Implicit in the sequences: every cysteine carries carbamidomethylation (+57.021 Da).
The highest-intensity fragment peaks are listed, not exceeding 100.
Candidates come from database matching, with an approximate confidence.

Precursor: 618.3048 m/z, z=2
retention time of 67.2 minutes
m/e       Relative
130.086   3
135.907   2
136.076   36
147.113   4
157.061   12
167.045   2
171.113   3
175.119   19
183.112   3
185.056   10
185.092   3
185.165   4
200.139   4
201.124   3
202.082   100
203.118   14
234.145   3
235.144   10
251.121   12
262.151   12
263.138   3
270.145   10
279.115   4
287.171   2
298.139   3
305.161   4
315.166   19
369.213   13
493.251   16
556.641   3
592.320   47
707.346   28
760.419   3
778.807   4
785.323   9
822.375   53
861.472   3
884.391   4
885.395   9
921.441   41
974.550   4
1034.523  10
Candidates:
1) SNLVDDVGNFR | 99%
Mass error: +0.7 ppm
Matched intensity: 64%
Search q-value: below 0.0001
Taxon: Cajanus cajan
Residues the ladder does not order: S1-N2, G8-F10
Fragment annotation: y1 = 175.119, b2-NH3 = 185.056, b2 = 202.082, a3 = 287.171, b3-NH3 = 298.139, y2-NH3 = 305.161, b3 = 315.166, y4 = 493.251, y5 = 592.320, y6 = 707.346, y7 = 822.375, y8 = 921.441, y9 = 1034.523

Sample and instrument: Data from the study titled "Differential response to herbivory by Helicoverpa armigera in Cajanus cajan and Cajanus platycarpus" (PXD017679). Organism: Cajanus cajan. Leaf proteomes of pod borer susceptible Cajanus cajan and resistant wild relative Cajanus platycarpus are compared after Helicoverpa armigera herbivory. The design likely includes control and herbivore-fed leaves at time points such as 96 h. Recorded for this sample: material: leaf. Enzymatic digestion was performed using trypsin. Mass spectrometer: Q Exactive HF.